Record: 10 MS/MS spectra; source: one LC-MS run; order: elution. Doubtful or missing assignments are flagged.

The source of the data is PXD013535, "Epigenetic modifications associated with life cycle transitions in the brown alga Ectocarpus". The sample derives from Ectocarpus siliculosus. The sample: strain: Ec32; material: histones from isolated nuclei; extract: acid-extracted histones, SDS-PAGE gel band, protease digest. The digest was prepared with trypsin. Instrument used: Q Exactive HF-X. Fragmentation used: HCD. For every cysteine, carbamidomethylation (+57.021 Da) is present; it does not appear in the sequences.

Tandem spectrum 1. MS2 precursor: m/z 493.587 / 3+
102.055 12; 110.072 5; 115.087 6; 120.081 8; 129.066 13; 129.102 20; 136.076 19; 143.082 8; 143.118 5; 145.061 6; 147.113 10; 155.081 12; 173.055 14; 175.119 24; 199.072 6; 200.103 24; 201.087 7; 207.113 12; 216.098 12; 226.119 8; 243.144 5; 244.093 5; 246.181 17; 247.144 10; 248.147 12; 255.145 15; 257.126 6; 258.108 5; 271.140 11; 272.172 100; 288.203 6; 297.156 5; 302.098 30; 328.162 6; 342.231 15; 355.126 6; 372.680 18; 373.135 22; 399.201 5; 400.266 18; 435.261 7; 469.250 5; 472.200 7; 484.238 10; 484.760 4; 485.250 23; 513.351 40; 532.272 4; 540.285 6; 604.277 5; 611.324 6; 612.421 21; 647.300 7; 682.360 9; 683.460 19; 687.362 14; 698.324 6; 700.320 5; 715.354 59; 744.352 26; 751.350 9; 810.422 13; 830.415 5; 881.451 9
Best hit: AGVGGGGAAAGGLGFFGR 0.90
Mods: none; Theoretical neutral mass: 1477.7426 Da
Fragment matches: 175.119 y1, 810.422 y8, 881.451 y9, 129.066 b2, 399.201 b6, 532.272 y12-NH3 2+, 120.081 immonium F
Apparently also in the isolation window: DGEAVIKPR [z=2] - 173.055 b2, 272.172 y2, 302.098 b3, 373.135 b4, 400.266 y3, 513.351 y4, 612.421 y5, 683.460 y6

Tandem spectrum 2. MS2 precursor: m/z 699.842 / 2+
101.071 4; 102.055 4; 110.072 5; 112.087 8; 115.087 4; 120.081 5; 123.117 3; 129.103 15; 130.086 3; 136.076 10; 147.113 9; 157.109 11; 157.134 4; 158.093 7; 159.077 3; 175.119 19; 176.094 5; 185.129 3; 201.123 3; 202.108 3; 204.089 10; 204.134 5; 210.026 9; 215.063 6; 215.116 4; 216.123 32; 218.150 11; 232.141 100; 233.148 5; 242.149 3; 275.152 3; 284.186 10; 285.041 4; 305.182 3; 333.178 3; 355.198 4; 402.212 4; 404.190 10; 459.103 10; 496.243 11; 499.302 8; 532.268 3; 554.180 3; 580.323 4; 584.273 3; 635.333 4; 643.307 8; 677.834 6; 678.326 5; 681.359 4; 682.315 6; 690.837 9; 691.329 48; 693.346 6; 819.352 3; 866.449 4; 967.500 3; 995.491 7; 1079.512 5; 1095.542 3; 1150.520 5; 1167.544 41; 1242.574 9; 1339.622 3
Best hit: RYFLTANEGDGR 0.99
Mods: none; Theoretical neutral mass: 1397.6688 Da
Fragment matches: 175.119 y1, 232.141 y2, 404.190 y4, 819.352 y8, 1079.512 y10, 1242.574 y11, 580.323 b4, 866.449 b7, 995.491 b8, 1167.544 b10, 584.273 b10 2+, 157.109 y1-H2O, 158.093 y1-NH3, 215.116 y2-NH3, 1150.520 b10-NH3, 967.500 a8, 690.837 precursor-H2O 2+, 691.329 precursor-NH3 2+, 102.055 immonium E, 112.087 immonium R-NH3, 120.081 immonium F, 136.076 immonium Y

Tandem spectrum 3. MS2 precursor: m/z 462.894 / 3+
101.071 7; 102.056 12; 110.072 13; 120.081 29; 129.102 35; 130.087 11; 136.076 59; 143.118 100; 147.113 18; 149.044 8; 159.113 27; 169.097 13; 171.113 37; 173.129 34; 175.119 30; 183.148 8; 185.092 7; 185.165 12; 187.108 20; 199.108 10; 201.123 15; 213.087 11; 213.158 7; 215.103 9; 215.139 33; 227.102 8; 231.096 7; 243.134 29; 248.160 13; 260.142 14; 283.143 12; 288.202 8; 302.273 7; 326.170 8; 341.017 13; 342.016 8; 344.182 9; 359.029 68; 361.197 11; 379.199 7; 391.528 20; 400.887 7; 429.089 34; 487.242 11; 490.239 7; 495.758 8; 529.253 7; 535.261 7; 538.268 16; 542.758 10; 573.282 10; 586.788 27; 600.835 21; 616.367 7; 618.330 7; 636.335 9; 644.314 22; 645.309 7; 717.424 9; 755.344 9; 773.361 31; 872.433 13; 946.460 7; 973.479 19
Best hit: VDPEEQAKEWR 0.90
Mods: none; Theoretical neutral mass: 1385.6575 Da
Fragment matches: 175.119 y1, 361.197 y2, 490.239 y3, 618.330 y4, 946.460 y7, 538.268 y8 2+, 586.788 y9 2+, 391.528 y9 3+, 644.314 y10 2+, 215.103 b2, 529.253 y8-H2O 2+, 187.108 a2, 101.071 immonium Q, 102.056 immonium E
Apparently also in the isolation window: AVIETVEAGHMTK [z=3] - 147.113 y1, 171.113 b2, 248.160 y2, 379.199 y3, 573.282 y5, 773.361 y7, 872.433 y8, 973.479 y9

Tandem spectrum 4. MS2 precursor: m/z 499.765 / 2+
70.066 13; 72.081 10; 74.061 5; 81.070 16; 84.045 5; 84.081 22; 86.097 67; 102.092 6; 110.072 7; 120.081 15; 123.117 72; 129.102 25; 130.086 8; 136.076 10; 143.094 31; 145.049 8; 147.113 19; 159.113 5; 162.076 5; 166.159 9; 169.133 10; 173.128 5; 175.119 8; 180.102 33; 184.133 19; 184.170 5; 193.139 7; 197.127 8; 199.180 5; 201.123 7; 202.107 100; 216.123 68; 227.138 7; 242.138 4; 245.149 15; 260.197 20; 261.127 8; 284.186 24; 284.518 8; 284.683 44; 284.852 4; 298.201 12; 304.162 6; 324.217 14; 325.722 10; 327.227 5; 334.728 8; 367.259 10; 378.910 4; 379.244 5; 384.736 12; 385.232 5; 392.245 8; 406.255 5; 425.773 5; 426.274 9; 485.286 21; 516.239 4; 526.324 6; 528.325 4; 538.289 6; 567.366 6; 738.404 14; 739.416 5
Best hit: LM[Oxidation]SIYDLK 0.99
Mods: oxidation on M2; Theoretical neutral mass: 997.5154 Da
Fragment matches: 147.113 y1, 260.197 y2, 538.289 y4, 738.404 y6, 261.127 b2, 129.102 y1-H2O, 130.086 y1-NH3, 197.127 b2-CH4SO, 84.081 immonium K-NH3, 86.097 immonium L/I, 136.076 immonium Y

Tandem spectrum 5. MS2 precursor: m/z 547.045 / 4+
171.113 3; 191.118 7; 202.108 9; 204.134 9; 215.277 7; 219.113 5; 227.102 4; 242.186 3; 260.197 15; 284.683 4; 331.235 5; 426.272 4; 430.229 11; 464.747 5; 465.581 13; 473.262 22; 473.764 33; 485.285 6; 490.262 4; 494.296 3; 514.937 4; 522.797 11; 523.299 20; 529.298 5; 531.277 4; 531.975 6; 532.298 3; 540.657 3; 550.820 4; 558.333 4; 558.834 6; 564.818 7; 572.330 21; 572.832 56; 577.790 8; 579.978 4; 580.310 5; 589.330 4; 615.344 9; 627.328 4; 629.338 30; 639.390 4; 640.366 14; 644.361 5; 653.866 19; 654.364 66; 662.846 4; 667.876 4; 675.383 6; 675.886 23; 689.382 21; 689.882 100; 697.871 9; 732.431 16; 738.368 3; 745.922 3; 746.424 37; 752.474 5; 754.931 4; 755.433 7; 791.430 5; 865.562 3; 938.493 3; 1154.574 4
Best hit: RRLEQGFLGAEHFLTPEGK 0.90
Mods: none; Theoretical neutral mass: 2184.1440 Da
Fragment matches: 204.134 y2, 430.229 y4, 531.277 y5, 644.361 y6, 791.430 y7, 464.747 y8 2+, 529.298 b9 2+, 564.818 b10 2+, 629.338 b11 2+, 697.871 b12 2+, 465.581 b12 3+, 627.328 y6-NH3

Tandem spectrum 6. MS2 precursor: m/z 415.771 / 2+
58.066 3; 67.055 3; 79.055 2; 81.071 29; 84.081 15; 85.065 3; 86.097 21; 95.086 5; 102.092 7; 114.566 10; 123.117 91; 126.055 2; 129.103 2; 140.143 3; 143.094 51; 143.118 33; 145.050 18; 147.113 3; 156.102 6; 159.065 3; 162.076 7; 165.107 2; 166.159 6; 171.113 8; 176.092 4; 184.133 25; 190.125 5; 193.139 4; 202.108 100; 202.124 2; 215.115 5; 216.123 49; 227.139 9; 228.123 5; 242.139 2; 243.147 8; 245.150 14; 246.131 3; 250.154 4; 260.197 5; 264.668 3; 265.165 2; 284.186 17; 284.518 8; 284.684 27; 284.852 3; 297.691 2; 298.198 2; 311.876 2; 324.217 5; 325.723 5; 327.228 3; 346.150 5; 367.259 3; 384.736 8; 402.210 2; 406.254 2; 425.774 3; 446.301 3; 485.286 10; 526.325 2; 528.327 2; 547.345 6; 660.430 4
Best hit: GLLTSVLK 0.90
Mods: none; Theoretical neutral mass: 829.5273 Da
Fragment matches: 147.113 y1, 260.197 y2, 446.301 y4, 547.345 y5, 660.430 y6, 171.113 b2, 129.103 y1-H2O, 143.118 a2, 84.081 immonium K-NH3, 86.097 immonium L/I

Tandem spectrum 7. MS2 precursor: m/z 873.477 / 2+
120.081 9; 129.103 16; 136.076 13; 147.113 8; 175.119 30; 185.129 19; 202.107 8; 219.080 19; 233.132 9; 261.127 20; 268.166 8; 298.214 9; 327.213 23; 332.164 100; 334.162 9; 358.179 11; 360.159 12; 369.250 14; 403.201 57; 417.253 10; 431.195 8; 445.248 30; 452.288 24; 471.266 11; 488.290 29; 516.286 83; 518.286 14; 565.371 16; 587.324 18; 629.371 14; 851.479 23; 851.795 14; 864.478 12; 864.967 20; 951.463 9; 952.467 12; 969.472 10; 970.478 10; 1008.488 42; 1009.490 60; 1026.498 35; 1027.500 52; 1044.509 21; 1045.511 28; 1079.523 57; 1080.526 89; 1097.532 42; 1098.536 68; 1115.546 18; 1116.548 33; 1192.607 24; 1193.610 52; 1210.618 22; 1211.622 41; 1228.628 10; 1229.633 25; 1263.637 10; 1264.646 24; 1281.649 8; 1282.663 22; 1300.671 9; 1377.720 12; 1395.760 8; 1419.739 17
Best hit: LGRPLSNSFGPGFLQR 0.60
Fragment matches: 175.119 y1, 1419.739 y13, 327.213 b3, 864.478 precursor-H2O 2+, 864.967 precursor-NH3 2+, 120.081 immonium F

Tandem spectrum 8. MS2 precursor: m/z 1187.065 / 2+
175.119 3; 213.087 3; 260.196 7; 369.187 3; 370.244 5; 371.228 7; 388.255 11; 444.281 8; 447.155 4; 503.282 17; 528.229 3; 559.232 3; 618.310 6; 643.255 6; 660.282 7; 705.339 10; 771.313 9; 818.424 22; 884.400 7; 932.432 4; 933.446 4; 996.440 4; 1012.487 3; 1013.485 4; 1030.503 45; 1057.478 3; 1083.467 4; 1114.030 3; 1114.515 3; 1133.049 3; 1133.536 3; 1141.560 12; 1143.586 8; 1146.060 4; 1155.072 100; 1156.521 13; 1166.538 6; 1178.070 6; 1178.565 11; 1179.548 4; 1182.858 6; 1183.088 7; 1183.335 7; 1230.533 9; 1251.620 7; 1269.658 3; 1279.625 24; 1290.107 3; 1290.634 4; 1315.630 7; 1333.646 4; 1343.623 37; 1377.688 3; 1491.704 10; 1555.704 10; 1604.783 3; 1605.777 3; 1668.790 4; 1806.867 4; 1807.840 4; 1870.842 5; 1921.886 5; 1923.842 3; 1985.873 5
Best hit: M[Oxidation]RVTQGCFSFLPDLSDDQIK 0.99
Mods: oxidation on M1; Theoretical neutral mass: 2372.1141 Da
Fragment matches: 260.196 y2, 388.255 y3, 503.282 y4, 618.310 y5, 705.339 y6, 818.424 y7, 933.446 y8, 1030.503 y9, 1143.586 y10, 1377.688 y12, 996.440 b8, 1083.467 b9, 1230.533 b10, 1343.623 b11, 1555.704 b13, 1668.790 b14, 1870.842 b16, 1985.873 b17, 1057.478 b18 2+, 370.244 y3-H2O, 371.228 y3-NH3, 1012.487 y9-H2O, 1013.485 y9-NH3, 1166.538 b10-CH4SO, 1279.625 b11-CH4SO, 1491.704 b13-CH4SO, 1604.783 b14-CH4SO, 1315.630 a11, 213.087 int. PD, 528.229 int. PDLSD, 643.255 int. PDLSDD, 1605.777 b14-CH4SO M+1

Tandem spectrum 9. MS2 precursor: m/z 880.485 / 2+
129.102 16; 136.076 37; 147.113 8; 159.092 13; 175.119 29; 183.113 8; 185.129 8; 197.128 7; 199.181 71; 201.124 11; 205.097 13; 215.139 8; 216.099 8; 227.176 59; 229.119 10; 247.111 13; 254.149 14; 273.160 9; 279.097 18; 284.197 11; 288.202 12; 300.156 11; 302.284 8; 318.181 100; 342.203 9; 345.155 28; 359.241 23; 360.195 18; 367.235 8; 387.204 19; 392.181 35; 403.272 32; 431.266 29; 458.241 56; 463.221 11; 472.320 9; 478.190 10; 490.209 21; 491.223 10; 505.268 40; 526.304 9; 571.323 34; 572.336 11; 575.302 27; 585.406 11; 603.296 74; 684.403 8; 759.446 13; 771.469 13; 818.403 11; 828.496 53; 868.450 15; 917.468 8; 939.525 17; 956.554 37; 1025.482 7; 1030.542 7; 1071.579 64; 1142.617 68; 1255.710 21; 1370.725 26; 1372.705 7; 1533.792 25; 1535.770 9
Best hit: LIYDLADQGGELLALR 0.99
Mods: none; Theoretical neutral mass: 1758.9516 Da
Fragment matches: 175.119 y1, 288.202 y2, 359.241 y3, 472.320 y4, 585.406 y5, 771.469 y7, 828.496 y8, 956.554 y9, 1071.579 y10, 1142.617 y11, 1255.710 y12, 1370.725 y13, 1533.792 y14, 227.176 b2, 505.268 b4, 939.525 y9-NH3, 199.181 a2, 185.129 int. LA, 201.124 int. DL-CO, 229.119 int. DL, 279.097 int. YD, 300.156 int. DLA, 392.181 int. IYD, 463.221 int. YDLA, 136.076 immonium Y

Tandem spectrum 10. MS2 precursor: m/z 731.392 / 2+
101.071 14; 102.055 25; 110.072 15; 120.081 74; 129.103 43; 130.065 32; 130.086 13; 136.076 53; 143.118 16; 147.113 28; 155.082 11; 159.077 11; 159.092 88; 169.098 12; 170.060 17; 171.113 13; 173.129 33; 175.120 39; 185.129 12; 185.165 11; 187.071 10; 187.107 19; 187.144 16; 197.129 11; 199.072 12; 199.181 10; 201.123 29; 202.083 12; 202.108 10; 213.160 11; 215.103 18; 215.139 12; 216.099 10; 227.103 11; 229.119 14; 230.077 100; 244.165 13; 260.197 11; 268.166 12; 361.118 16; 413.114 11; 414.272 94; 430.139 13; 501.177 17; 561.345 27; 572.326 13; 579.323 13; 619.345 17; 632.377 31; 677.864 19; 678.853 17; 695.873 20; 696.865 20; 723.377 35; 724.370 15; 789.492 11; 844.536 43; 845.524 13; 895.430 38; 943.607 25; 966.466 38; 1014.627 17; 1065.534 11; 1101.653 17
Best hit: DNMSAVLVAFPGLK 0.99
Mods: none; Theoretical neutral mass: 1460.7697 Da
Fragment matches: 147.113 y1, 260.197 y2, 414.272 y4, 561.345 y5, 632.377 y6, 844.536 y8, 943.607 y9, 1014.627 y10, 230.077 b2, 361.118 b3, 129.103 y1-H2O, 130.086 y1-NH3, 430.139 b4-H2O, 501.177 b5-H2O, 202.083 a2, 268.166 int. PGL, 120.081 immonium F